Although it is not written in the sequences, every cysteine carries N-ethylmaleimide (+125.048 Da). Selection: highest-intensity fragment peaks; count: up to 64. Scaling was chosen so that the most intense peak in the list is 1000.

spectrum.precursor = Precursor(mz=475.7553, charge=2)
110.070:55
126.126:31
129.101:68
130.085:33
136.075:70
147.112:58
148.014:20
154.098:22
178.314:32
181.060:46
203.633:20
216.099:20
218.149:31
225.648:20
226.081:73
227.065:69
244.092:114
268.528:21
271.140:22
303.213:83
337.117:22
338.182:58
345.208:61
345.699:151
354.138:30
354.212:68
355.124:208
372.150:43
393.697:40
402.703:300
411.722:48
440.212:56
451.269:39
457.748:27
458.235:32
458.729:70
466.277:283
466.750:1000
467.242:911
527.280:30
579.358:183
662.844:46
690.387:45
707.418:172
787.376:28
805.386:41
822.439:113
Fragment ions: 129.101: y1-H2O, 130.085: y1-NH3, 136.075: imm Y, 147.112: y1, 216.099: a2, 226.081: b2-H2O, 227.065: b2-NH3, 244.092: b2, 303.213: y2, 345.699: y5-NH3^2+, 354.138: b3-H2O, 354.212: y5^2+, 355.124: b3-NH3, 372.150: b3, 393.697: b6-H2O^2+, 402.703: b6^2+, 411.722: y6^2+, 466.277: y3, 466.750: parent-H2O^2+, 467.242: parent-NH3^2+, 579.358: y4, 690.387: y5-NH3, 707.418: y5, 787.376: b6-NH3, 822.439: y6
Sequence: QDQIYRK
How sure: 99%
PTMs: none; Calculated monoisotopic mass: 949.4981 Da; Intensity explained: 84%; Backbone bonds with an ion: 6 of 6; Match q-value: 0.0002; Cleavage: one end was not made by the enzyme

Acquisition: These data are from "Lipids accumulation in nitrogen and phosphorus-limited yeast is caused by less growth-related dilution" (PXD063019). Organisms in this study: Yarrowia lipolytica and Rhodotorula toruloides. Peptides were produced with trypsin as the protease. Fragmented by HCD.